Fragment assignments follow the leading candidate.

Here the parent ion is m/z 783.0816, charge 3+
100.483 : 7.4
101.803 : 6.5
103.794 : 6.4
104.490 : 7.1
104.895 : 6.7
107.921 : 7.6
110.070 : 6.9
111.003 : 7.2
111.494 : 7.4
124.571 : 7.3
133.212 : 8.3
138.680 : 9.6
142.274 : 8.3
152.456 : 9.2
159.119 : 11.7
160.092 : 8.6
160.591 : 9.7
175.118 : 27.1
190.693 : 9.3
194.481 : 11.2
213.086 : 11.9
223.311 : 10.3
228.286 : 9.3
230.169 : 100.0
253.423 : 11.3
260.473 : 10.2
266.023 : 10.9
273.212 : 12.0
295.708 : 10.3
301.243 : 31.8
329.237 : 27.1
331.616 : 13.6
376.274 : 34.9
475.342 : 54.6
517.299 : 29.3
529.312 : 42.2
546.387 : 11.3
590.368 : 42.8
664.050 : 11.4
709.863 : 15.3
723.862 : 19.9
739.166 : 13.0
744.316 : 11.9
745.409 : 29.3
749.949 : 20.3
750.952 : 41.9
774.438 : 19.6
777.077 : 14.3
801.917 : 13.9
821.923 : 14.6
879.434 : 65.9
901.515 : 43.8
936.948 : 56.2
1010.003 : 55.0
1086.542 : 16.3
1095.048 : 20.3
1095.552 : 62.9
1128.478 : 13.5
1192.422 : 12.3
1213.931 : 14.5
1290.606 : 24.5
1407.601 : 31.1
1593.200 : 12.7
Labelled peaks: y1 at 376.274, y2 at 475.342, y3 at 590.368, y6 at 901.515, y7^2 at 529.312, y12^2 at 801.917, y16^2 at 1010.003, b1 at 329.237, b3 at 517.299, b5 at 745.409, b10 at 1290.606, b11^2 at 723.862, b13^2 at 821.923, b14^2 at 879.434, b15^2 at 936.948, a1 at 301.243, parent-H2O^3 at 777.077, cleaved tag at 230.169
Peptide call: [TMT6plex]-VGMVETNSQDRPVDDVK[TMT6plex]
Confidence in the match: 0.99
PTMs: a TMT 6/10/11-plex tag on the N-terminus and a TMT 6/10/11-plex tag on K17
Formula: C93[13C]8H169N25[15N]2O34S
Theoretical neutral mass: 2346.2255 Da
Precursor error: -1.1 ppm
Protein: Peptidyl-prolyl cis-trans isomerase (PPIL1, A0ABI7Z254)
Protein's organism: Felis catus
Measured neutral mass: 2346.223 Da

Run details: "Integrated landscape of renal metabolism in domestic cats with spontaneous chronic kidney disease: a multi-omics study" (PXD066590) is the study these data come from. Organism of origin: Felis catus. Experimental condition: material: kidney cortex. The protease here was trypsin. Instrument for these spectra: Orbitrap Fusion Lumos.